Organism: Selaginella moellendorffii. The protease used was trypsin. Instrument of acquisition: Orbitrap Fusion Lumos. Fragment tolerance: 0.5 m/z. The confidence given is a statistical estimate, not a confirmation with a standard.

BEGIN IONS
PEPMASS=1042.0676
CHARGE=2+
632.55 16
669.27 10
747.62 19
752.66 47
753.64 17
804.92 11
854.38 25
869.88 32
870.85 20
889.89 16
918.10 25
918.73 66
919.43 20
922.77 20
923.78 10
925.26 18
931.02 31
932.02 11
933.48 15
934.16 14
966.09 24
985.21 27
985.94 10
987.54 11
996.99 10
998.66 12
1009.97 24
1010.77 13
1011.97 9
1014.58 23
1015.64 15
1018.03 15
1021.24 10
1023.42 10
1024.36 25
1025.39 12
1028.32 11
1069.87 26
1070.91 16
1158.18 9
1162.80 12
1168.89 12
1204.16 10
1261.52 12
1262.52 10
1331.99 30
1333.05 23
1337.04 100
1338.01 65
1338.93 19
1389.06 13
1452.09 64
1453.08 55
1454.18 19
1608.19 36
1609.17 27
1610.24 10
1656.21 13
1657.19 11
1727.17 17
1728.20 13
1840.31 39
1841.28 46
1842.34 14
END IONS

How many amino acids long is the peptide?
22 residues long.

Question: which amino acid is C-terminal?
Lysine, written K.

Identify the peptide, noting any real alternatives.
SFAAVGVDPAVM[Oxidation]GIGPAVAIPK
Confidence: very high

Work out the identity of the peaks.
| m/z | ion |
|---|---|
| 1337.04 | y14 |
| 1338.01 | y14 M+1 |
| 1452.09 | y15 |
| 1453.08 | y15 M+1 |
| 752.66 | y8 |
| 1841.28 | b20 M+1 |
| 1840.31 | b20 |
| 1608.19 | y17 |
| 1331.99 | b14 |
| 1609.17 | y17 M+1 |
| 1069.87 | y11 |
| 854.38 | y18 2+ |
| 1014.58 | b11 |
| 1333.05 | b14 M+1 |
| 922.77 | y10 |
| 747.62 | b8 |
| 925.26 | y20 2+ |
| 1727.17 | b19 |
| 753.64 | y8 M+1 |
| 889.89 | y19 2+ |
| 1070.91 | y11 M+1 |
| 632.55 | b7 |
| 1015.64 | b11 M+1 |
| 1656.21 | b18 |
| 1389.06 | b15 |
| 1728.20 | b19 M+1 |
| 1168.89 | y12 |
| 1657.19 | b18 M+1 |
| 804.92 | y17 2+ |
| 669.27 | y14 2+ |
| 923.78 | y10 M+1 |

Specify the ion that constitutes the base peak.
m/z 1337.04 is y14: the last 14 residues (PAVMGIGPAVAIPK), charge 1+.

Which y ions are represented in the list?
y8, y10, y11, y12, y14, y15, y17, y18, y19 and y20.

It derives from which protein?
acetyl-CoA C-acyltransferase (SELMODRAFT_450889, D8QWD7), residues 322 to 343; the same sequence is also encoded elsewhere (other genes: 1).